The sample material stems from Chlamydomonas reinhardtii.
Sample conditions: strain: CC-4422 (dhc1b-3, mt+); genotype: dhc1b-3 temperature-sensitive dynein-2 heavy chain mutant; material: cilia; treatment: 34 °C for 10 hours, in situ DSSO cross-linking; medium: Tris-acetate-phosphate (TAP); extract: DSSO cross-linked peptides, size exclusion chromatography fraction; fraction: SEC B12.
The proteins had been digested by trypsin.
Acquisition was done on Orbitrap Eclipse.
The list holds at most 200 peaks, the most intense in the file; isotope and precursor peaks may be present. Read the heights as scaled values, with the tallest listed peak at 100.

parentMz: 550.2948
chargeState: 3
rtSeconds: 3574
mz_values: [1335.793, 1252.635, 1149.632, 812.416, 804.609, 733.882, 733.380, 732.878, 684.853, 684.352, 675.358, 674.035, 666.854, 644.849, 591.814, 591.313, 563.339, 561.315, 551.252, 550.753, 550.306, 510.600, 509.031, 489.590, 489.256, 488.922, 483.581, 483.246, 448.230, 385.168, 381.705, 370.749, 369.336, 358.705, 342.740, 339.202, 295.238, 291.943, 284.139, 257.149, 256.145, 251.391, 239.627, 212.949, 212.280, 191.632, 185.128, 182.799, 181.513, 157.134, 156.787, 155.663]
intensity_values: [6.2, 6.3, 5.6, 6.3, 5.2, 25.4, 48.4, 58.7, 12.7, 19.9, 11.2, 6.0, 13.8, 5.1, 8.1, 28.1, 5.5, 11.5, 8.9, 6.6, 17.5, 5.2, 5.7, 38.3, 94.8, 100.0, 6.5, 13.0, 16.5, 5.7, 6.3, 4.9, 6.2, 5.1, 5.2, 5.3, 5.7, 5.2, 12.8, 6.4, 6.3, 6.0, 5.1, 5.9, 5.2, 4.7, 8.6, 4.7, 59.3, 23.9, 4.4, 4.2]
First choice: ALPWLQQHNIWSR
Confidence: confident, 99%
Next best: none in contention
Mods: none; Molecular formula: C77H113N23O18; Calculated monoisotopic mass: 1647.8634 Da; Error: -0.5 ppm; Intensity explained: 64%; Cleavages seen: 7 of 12; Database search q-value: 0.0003; Observed mass: 1647.863 Da; Residues the ladder does not order: A1-L2, L5-Q7, W11-R13
Ions assigned: a2 = 157.134, b2 = 185.128, y3 = 448.230, y11^3 = 488.922, y11^3+i = 489.256, y11^3+2i = 489.590, y4 = 561.315, b5-H2O = 563.339, y9^2 = 591.313, y9^2+i = 591.814, y5 = 675.358, y10^2 = 684.352, y10^2+i = 684.853, y11^2 = 732.878, y11^2+i = 733.380, y11^2+2i = 733.882, y6 = 812.416